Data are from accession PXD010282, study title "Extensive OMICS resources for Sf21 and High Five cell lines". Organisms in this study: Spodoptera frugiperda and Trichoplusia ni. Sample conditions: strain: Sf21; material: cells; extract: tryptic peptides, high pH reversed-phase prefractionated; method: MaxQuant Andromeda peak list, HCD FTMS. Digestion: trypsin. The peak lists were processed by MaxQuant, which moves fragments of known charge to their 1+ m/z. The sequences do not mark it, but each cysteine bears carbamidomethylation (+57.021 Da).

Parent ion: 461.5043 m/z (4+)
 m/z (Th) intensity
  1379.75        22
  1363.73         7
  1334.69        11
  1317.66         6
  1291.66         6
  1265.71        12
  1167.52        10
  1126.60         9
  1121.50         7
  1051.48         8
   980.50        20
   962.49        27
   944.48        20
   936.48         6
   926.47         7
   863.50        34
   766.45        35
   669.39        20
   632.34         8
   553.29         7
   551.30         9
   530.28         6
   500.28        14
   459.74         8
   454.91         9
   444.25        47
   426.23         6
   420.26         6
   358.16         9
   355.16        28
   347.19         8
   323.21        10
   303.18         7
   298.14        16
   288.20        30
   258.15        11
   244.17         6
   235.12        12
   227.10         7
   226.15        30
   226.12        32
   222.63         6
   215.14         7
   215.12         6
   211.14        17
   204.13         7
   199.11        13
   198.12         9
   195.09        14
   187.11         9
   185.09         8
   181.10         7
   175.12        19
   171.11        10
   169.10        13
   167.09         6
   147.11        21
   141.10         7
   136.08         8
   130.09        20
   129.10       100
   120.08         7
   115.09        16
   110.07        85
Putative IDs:
#1 PQEPKPTTTPPPKPAEK	99%
Mods: none
Chemical formula: C83H135N21O26
Theoretical neutral mass: 1841.9887 Da
Backbone bonds with an ion: 8 of 16
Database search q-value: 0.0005
Order taken from the database: P1-Q2, P4-T9, P12-K13, A15-E16
Annotated peaks: 129.10 y1-H2O | 130.09 y1-NH3 | 147.11 y1 | 198.12 a2 | 222.63 y4^2 | 226.12 b2 | 258.15 y2-H2O | 298.14 internal PAE | 323.21 internal PKP | 347.19 y3 | 355.16 b3 | 420.26 internal PPPK | 426.23 y4-H2O | 444.25 y4 | 669.39 y6 | 766.45 y7 | 863.50 y8 | 962.49 b9-H2O | 980.50 b9